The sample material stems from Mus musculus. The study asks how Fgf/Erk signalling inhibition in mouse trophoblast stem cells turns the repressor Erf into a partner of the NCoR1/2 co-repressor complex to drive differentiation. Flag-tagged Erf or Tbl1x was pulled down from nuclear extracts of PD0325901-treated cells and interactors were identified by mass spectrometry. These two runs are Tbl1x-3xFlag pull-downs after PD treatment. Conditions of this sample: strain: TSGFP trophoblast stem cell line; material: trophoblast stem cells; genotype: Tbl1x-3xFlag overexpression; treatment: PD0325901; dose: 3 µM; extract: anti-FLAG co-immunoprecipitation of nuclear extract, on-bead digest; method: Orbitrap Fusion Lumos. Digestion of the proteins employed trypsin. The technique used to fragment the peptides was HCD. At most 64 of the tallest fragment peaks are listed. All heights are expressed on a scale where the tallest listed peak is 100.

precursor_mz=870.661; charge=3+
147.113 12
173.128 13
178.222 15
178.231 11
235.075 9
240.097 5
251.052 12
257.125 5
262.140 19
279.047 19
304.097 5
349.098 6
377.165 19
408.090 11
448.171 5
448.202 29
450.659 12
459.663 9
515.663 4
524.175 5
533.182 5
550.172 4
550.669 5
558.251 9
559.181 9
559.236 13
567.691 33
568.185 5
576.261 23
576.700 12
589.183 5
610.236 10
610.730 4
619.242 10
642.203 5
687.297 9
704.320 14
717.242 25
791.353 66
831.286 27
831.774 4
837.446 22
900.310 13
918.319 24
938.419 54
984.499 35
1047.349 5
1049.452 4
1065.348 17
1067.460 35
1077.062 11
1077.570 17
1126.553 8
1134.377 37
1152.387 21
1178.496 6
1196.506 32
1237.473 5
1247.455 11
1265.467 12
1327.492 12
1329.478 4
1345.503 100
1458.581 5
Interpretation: STC[Methylthio]HNQNSM[Oxidation]SIC[Methylthio]EEFSQQADDK
Confidence in the match: 99%
PTMs: methylthio (MMTS) blocking on C3, oxidation on M9 and methylthio (MMTS) blocking on C12 | Theoretical neutral mass: 2608.9597 Da | Intensity explained: 79% | Bonds covered: 17 of 21 | Taxon: Mus musculus | Measured neutral mass: 2608.961 Da
Labelled peaks: y1 = 147.113, int(SM[Oxidation]) = 235.075, int(TC[Methylthio]) = 251.052, int(QQ) = 257.125, y2 = 262.140, int(C[Methylthio]E) = 279.047, y3 = 377.165, int(C[Methylthio]EE) = 408.090, y4 = 448.202, b8-H2O 2+ = 450.659, b8 2+ = 459.663, b9-H2O 2+ = 524.175, b9 2+ = 533.182, y5-H2O = 558.251, y5-NH3 = 559.236, b10-H2O 2+ = 567.691, b10-NH3 2+ = 568.185, y5 = 576.261, b10 2+ = 576.700, b5 = 589.183, y6-NH3 = 687.297, y6 = 704.320, b6 = 717.242, y7 = 791.353, b7 = 831.286, b8-H2O = 900.310, b8 = 918.319, y8 = 938.419, b9-H2O = 1047.349, y9-H2O = 1049.452, b9 = 1065.348, y9 = 1067.460, b10-H2O = 1134.377, b10 = 1152.387, y10-H2O = 1178.496, y10 = 1196.506, a11 = 1237.473, b11-H2O = 1247.455, b11 = 1265.467, y11-H2O = 1327.492, y11 = 1345.503, y12 = 1458.581